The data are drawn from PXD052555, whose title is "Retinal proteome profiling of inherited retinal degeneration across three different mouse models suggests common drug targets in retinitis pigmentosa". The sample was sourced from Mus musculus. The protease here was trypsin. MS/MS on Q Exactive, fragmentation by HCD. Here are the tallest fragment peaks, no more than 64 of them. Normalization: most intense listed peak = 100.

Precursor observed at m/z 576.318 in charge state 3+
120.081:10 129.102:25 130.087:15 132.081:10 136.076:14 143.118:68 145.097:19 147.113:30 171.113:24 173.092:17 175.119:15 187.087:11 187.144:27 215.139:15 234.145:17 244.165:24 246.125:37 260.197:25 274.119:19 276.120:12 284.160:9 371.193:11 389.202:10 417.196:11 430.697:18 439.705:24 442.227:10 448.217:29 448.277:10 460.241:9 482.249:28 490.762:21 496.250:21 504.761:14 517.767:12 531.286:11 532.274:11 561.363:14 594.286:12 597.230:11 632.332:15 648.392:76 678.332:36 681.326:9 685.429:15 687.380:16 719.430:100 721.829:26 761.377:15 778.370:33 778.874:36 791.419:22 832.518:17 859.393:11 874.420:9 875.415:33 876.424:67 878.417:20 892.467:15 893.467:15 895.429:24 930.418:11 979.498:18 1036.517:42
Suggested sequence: [Carbamidomethyl]-IKHEDTNLASSTIIK
Estimated probability: 0.45
Also possible: IKH[Carbamidomethyl]EDTNLASSTIIK - 0.25
Fragment annotation (first sequence):
120.081 10 n/a
129.102 25 y1-H2O
130.087 15 y1-NH3
132.081 10 n/a
136.076 14 n/a
143.118 68 a1
145.097 19 n/a
147.113 30 y1
171.113 24 b1
173.092 17 n/a
175.119 15 n/a
187.087 11 n/a
187.144 27 y3^2
215.139 15 n/a
234.145 17 n/a
244.165 24 n/a
246.125 37 n/a
260.197 25 y2
274.119 19 n/a
276.120 12 int(SST)
284.160 9 n/a
371.193 11 n/a
389.202 10 int(SSTI)
417.196 11 n/a
430.697 18 n/a
439.705 24 b7-NH3^2
442.227 10 n/a
448.217 29 b7^2
448.277 10 n/a
460.241 9 n/a
482.249 28 n/a
490.762 21 n/a
496.250 21 b8-NH3^2
504.761 14 b8^2
517.767 12 n/a
531.286 11 n/a
532.274 11 n/a
561.363 14 y5
594.286 12 n/a
597.230 11 n/a
632.332 15 n/a
648.392 76 y6
678.332 36 n/a
681.326 9 n/a
685.429 15 n/a
687.380 16 n/a
719.430 100 y7
721.829 26 n/a
761.377 15 n/a
778.370 33 n/a
778.874 36 n/a
791.419 22 n/a
832.518 17 y8
859.393 11 n/a
874.420 9 n/a
875.415 33 n/a
876.424 67 n/a
878.417 20 n/a
892.467 15 n/a
893.467 15 n/a
895.429 24 b7
930.418 11 n/a
979.498 18 n/a
1036.517 42 n/a